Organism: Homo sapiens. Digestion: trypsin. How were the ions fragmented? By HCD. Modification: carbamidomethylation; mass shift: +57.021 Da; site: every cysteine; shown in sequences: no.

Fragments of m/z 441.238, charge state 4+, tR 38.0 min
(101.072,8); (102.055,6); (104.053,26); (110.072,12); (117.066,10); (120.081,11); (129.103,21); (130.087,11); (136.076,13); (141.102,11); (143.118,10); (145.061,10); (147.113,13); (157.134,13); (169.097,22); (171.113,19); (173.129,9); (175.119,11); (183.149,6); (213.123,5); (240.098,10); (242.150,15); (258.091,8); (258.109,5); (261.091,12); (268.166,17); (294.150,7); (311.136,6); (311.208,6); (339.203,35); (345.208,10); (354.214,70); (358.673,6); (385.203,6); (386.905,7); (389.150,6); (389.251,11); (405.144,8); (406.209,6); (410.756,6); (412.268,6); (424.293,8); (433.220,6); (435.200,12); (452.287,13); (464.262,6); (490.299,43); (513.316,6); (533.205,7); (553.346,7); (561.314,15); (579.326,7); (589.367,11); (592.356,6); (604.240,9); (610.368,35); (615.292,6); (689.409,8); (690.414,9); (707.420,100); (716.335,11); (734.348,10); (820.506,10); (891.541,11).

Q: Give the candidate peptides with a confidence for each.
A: GSMEQAPAVALPPTHKK
Reliability: 99%

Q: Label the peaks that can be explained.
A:
101.072,imm. Q
102.055,imm. E
104.053,imm. M
110.072,imm. H
117.066,a2
129.103,y1-H2O
130.087,y1-NH3
141.102,int. AP-CO
143.118,int. AV-CO
145.061,b2
147.113,y1
169.097,int. AP
171.113,int. AV
240.098,int. EQ-H2O
242.150,int. AVA
258.091,b3-H2O
258.109,int. EQ
261.091,int. ME
268.166,int. PAV
339.203,int. APAV
345.208,y6-H2O++
354.214,y6++
386.905,y11+++
389.150,int. MEQ
405.144,b4
410.756,y7++
412.268,y3
433.220,int. PPTH
452.287,int. PAVAL
464.262,int. PTHK
513.316,y4
533.205,b5
561.314,int. PPTHK
592.356,y5-H2O
604.240,b6
610.368,y5
689.409,y6-H2O
707.420,y6
820.506,y7
891.541,y8

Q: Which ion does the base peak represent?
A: The ion y6 accounts for m/z 707.420: the last 6 residues (PPTHKK), charge 1+.

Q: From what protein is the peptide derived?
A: RelA-associated inhibitor (PPP1R13L, Q8WUF5), residues 525 to 541.